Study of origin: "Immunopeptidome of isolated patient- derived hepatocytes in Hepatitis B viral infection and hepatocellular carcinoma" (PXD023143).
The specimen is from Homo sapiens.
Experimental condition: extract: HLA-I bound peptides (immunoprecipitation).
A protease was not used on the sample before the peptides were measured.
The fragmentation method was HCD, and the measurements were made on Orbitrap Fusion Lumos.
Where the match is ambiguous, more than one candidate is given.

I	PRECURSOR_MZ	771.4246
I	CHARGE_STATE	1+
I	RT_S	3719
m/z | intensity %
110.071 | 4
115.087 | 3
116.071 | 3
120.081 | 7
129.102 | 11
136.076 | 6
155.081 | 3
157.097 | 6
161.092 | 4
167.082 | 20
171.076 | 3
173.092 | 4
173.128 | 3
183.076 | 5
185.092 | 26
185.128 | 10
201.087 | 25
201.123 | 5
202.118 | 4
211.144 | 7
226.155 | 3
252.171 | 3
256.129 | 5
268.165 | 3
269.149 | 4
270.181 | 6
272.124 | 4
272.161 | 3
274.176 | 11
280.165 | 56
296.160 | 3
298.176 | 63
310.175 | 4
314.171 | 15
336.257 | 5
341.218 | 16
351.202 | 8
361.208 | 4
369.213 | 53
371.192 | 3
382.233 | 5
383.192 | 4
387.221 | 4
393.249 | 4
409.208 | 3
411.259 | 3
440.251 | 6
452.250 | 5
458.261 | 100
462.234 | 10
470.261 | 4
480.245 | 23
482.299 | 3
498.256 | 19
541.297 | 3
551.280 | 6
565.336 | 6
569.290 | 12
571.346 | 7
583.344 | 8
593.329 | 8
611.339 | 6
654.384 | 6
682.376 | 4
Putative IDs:
  EALPSLAA (prob. 99%)
Modified residues: none | Monoisotopic mass: 770.4174 Da | Precursor mass error: -0.1 ppm | Matched intensity: 62% | Backbone bonds with an ion: 6 of 7 | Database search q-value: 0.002 | Observed mass: 770.417 Da | Stretches of unproven order: E1-A2
Ion assignments:
458.261: y5
298.176: internal LPS
280.165: internal LPS-18
369.213: internal ALPS
201.087: b2
480.245: b5-18
498.256: b5
314.171: b3
274.176: y3
593.329: b6-18
583.344: a6
571.346: y6
611.339: b6
654.384: a7
440.251: y5-18
161.092: y2
173.092: a2
361.208: y4
682.376: b7
470.261: a5
272.161: internal SLA
411.259: internal LPSL